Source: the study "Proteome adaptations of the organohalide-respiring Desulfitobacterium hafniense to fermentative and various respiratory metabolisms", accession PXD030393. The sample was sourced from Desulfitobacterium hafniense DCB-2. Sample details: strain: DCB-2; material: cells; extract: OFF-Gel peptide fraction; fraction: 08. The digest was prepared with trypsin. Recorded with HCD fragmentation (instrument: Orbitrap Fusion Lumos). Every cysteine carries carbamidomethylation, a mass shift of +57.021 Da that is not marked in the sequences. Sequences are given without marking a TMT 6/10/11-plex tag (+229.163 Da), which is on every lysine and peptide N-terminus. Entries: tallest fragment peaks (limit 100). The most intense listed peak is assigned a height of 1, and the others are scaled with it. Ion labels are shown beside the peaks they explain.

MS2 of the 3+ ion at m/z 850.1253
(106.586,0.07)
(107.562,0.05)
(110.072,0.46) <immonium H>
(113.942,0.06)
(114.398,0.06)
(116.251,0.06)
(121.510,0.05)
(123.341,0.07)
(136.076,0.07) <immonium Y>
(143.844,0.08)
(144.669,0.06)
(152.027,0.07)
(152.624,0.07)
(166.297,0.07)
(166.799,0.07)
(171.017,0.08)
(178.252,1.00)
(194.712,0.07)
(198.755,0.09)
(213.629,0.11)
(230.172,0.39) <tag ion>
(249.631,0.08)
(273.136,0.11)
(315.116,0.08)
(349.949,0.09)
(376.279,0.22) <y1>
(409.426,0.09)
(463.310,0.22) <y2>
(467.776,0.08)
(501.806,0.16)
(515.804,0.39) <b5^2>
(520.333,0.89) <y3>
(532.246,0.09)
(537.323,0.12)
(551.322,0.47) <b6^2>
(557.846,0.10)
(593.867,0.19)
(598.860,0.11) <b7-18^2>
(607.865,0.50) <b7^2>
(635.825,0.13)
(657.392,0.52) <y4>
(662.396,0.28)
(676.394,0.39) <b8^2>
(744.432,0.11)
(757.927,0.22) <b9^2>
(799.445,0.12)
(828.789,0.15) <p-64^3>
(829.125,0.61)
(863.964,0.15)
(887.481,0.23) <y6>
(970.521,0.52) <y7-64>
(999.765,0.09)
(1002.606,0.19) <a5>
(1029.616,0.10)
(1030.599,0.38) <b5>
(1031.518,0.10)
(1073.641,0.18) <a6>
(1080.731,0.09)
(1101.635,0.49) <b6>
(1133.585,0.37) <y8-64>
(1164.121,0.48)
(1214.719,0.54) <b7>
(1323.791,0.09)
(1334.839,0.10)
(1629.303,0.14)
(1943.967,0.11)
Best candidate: QKGEEALHYM[+15.9949]ETHGSK [0.99]
Modifications: oxidation on M10
Elemental formula: C102[13C]12H181N26[15N]3O34S
Monoisotopic mass: 2547.3360 Da
Mass error: +7.1 ppm
Intensity explained: 57%
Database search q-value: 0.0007
Organism: Desulfitobacterium hafniense